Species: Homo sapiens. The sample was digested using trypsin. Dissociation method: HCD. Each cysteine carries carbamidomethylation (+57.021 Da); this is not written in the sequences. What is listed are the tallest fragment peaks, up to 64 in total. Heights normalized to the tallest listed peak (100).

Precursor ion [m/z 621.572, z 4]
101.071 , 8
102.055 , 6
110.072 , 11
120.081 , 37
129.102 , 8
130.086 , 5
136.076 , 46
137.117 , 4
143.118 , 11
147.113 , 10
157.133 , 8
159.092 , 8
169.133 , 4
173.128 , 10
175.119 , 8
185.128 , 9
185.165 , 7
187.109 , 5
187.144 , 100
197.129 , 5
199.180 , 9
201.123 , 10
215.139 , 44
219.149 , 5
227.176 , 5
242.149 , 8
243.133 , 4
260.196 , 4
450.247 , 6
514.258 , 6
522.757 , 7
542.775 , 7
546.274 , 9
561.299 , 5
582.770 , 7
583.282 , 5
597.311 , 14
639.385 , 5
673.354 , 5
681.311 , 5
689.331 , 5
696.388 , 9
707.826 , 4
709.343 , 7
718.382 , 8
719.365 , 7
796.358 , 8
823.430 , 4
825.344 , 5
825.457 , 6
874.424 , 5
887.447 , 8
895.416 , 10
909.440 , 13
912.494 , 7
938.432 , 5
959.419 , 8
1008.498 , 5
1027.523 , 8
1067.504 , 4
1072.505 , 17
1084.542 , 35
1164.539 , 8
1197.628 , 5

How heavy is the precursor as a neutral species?
Result 2482.259 Da; calc: (m/z − 1.00728) × 4.

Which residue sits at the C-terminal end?
Lysine, K.

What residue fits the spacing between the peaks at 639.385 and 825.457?
gap=186.072; residue=tryptophan (W); residue mass=186.079

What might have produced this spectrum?
TLITVAHTDGNYLGN[+0.9840]SWHEILK
ID confidence: very high

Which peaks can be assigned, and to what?
  102.06 immonium E
  110.07 immonium H
  129.10 y1-H2O
  130.09 y1-NH3
  136.08 immonium Y
  147.11 y1
  159.09 immonium W
  173.13 internal-TV-CO
  187.14 y3 2+
  197.13 b2-H2O
  199.18 internal-LI-CO
  201.12 internal-TV
  215.14 b2
  227.18 internal-LI
  243.13 internal-EI
  260.20 y2
  514.26 y8 2+
  542.78 y9 2+
  583.28 y15 3+
  639.39 y5
  825.46 y6
  874.42 y15 2+
  912.49 y7
  1027.52 y8
  1067.50 y9-NH3
  1084.54 y9
  1197.63 y10

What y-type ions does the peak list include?
y1, y2, y3, y5, y6, y7, y8, y9, y10 and y15.

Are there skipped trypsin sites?
No site was missed.

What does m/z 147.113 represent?
m/z 147.113 is labelled y1, which refers to the last residue (K), charge 1+.

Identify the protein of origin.
Brefeldin A-inhibited guanine nucleotide-exchange protein 1 (ARFGEF1, Q9Y6D6), residues 1028 to 1049 (other genes whose proteins hold it: 1).